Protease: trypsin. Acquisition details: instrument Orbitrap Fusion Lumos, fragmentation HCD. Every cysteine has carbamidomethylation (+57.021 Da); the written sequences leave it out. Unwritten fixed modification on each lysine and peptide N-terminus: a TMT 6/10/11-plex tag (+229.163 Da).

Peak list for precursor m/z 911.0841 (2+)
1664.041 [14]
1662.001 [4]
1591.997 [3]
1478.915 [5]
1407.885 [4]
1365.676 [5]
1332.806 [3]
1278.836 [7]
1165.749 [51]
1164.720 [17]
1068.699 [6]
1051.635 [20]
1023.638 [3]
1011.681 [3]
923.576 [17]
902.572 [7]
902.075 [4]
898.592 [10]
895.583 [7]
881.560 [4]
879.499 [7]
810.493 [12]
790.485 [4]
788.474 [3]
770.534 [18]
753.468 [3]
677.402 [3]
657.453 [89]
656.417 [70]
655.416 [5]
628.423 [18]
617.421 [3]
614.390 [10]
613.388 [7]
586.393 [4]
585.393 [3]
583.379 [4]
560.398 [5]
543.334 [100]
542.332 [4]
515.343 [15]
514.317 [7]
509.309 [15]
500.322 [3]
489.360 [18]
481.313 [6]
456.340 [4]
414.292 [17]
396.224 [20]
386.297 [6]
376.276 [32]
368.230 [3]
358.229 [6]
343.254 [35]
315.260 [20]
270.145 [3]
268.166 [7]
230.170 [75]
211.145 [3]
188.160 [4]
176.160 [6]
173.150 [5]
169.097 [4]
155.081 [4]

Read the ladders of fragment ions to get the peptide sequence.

The precursor ion at m/z 911.0841 carries charge 2+, so its neutral mass is 1820.154 Da.

Beginning at water plus a proton (19.018), read the y ions from the C-terminus:
y1 376.276: +357.258 = K(+229.16)
y2 489.360: +113.084 = L/I
y3 560.398: +71.038 = A
y4 657.453: +97.055 = P
y5 770.534: +113.081 = L/I
y6 898.592: +128.058 = Q
y7 1011.681: +113.089 = L/I
y8 1068.699: +57.018 = G
y9 1165.749: +97.050 = P
y10 1278.836: +113.087 = L/I
y11 1407.885: +129.049 = E
y12 1478.915: +71.030 = A
Final y -> MH+: 342.25 = L/I with the terminal +229.16

b ladder, read from the N-terminal end, beginning with a proton (1.007):
b1 343.254: +342.247 = L/I with the terminal +229.16
b2 414.292: +71.038 = A
b3 543.334: +129.042 = E
b4 656.417: +113.083 = L/I
b5 753.468: +97.051 = P
b6 810.493: +57.025 = G
b7 923.576: +113.083 = L/I
b8 1051.635: +128.059 = Q
b9 1164.720: +113.085 = L/I
b11 1332.806: +168.086 = tentatively A + P, order unknown
From the last b ion to the whole peptide (MH+ - H2O): 470.34 = tentatively K(+229.16) + L/I, order unknown

matched_peptide = LAELPGLQLPALK; calculated_mass = 1820.154 Da. The steps do not tell L from I, so the letters chosen there are not shown by the ladders.

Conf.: 99%
Identified fragments:
mz,ion
155.08,int PG
169.10,int PA
211.15,int LP
230.17,cleaved tag
268.17,int LPG
315.26,a1
343.25,b1
376.28,y1
386.30,a2
396.22,int PGLQ
414.29,b2
489.36,y2
509.31,int PGLQL
515.34,a3
543.33,b3
560.40,y3
583.38,y9++
628.42,a4
656.42,b4
657.45,y4
753.47,b5
770.53,y5
810.49,b6
881.56,y6-NH3
895.58,a7
898.59,y6
902.08,prec-H2O++
902.57,prec-NH3++
923.58,b7
1011.68,y7
1023.64,a8
1051.64,b8
1068.70,y8
1164.72,b9
1165.75,y9
1278.84,y10
1332.81,b11
1407.89,y11
1478.92,y12